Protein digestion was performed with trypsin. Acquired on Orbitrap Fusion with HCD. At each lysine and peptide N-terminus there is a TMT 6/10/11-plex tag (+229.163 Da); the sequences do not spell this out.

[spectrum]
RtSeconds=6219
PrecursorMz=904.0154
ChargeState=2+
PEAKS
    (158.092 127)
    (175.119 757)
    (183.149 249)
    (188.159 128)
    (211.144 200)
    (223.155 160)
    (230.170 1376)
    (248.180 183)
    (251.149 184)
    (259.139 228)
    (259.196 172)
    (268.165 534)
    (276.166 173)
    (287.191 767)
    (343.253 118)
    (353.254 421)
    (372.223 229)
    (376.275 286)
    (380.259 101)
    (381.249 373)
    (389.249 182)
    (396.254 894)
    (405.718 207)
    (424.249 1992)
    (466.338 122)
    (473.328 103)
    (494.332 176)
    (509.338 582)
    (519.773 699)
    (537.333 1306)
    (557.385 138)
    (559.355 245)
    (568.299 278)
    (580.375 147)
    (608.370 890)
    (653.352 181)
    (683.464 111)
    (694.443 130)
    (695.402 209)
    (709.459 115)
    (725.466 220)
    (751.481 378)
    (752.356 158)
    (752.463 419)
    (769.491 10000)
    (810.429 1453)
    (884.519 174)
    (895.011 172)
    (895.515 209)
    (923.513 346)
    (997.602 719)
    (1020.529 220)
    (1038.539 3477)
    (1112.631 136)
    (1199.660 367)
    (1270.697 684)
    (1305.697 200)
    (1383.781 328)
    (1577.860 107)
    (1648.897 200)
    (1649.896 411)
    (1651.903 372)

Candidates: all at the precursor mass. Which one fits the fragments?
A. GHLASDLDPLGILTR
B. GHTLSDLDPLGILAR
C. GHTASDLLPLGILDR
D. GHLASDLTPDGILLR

A: GHLASDLDPLGILTR.

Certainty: near certain, 99%
Assignments:
- 769.491: y(7)
- 1038.539: b(8)
- 424.249: b(2)
- 810.429: b(6)
- 230.170: cleaved tag
- 537.333: b(3)
- 396.254: a(2)
- 608.370: b(4)
- 287.191: b(1)
- 175.119: y(1)
- 997.602: y(9)
- 519.773: b(8) 2+
- 1270.697: y(12)
- 509.338: a(3)
- 268.165: internal PLG
- 752.463: y(7)-NH3
- 751.481: y(7)-H2O
- 381.249: internal PLGI
- 1199.660: y(11)
- 923.513: b(7)
- 1383.781: y(13)
- 568.299: b(9) 2+
- 183.149: internal PL-CO
- 559.355: y(5)
- 372.223: y(3)-NH3
- 259.139: y(2)-NH3
- 1020.529: b(8)-H2O
- 695.402: b(5)
- 895.515: a(7)
- 211.144: internal PL
- 1305.697: b(11)
- 251.149: internal HL
- 389.249: y(3)
- 653.352: b(11) 2+
- 494.332: internal PLGIL
- 884.519: y(8)
- 276.166: y(2)
- 259.196: a(1)
- 895.011: parent-H2O 2+
- 223.155: internal HL-CO
- 580.375: a(4)
- 1112.631: y(10)
- 158.092: y(1)-NH3